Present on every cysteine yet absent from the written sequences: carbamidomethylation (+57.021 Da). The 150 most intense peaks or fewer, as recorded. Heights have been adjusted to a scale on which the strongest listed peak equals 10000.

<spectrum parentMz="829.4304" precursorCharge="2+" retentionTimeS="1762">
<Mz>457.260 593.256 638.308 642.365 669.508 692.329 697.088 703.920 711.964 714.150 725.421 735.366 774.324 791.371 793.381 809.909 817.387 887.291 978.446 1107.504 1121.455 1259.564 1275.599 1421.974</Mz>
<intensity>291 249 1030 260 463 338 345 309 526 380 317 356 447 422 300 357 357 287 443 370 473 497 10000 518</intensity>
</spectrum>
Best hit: ALVVPAENATSTASGNR
Confidence in the match: very likely
Mods: none; Calculated monoisotopic mass: 1656.8431 Da; Error: +1.9 ppm; Cleavages seen: 5 of 16; Neutral mass: 1656.846 Da
Matched peaks:
638.31  y13(2+)
692.33  y7
793.38  y8
978.45  y10
1107.50  y11
1275.60  y13

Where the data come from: The sample originates from Arabidopsis thaliana. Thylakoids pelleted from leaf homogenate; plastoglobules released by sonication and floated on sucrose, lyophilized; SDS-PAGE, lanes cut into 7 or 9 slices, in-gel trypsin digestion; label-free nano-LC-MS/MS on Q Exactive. Sample conditions: strain: Col-0; time: 2.5 weeks growth; medium: soil, 16 hour photoperiod. Enzyme used for proteolysis: trypsin. Spectrometer: Q Exactive.